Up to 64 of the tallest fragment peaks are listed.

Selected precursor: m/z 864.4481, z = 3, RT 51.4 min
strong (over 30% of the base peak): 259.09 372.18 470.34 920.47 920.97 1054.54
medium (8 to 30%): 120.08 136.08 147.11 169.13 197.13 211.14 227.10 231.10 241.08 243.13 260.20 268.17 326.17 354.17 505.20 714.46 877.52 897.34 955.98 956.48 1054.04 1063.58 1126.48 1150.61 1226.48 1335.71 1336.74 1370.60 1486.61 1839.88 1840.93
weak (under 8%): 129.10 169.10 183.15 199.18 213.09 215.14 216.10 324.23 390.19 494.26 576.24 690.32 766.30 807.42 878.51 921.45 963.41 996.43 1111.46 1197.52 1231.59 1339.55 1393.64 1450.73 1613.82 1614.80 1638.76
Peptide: EEIIPVAPEYDK(cam)SGEYPFPLIK (prob. 0.90)
Mods: carbamidomethylation on K12 | Precursor mass error: +0.7 ppm | Explained intensity: 74% | Bonds covered: 14 of 21 | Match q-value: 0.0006 | Organism: Mus musculus | Measured neutral mass: 2590.322 Da | Residues the ladder does not order: P5-V6, P8-E9, Y10-D11, G14-E15, P17-F18, P19-L20
Explained peaks:
b2+ 259.09
b3+ 372.18
y15++ isotope 920.97
y18++ isotope 1054.54
y15++ 920.47
y4+ 470.34
y16++ isotope 956.48
PV internal 197.13
PVA internal 268.17
PV-CO internal 169.13
y6+ 714.46
y16++ 955.98
a2+ 231.10
b2-H2O+ 241.08
y18++ 1054.04
b3-H2O+ 354.17
EI internal 243.13
y10+ 1150.61
IP internal 211.14
y2+ 260.20
F immonium 120.08
y7+ 877.52
y11+ 1335.71
y9+ 1063.58
y1+ 147.11
Y immonium 136.08
PE internal 227.10
y1-H2O+ 129.10
IP-CO internal 183.15
y13+ 1613.82
EI-CO internal 215.14
y13++ 807.42
IIP internal 324.23
AP internal 169.10
PVAPE internal 494.26

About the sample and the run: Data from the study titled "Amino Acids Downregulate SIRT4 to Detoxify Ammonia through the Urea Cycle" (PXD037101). The sample was sourced from Mus musculus. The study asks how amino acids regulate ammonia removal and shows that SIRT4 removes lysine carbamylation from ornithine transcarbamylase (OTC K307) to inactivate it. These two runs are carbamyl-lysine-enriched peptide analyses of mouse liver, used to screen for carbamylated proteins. Conditions of this sample: material: liver; extract: carbamyl-lysine peptide immunoenrichment. Proteins were digested with trypsin. Note that the data were acquired on Orbitrap Fusion Lumos with HCD fragmentation.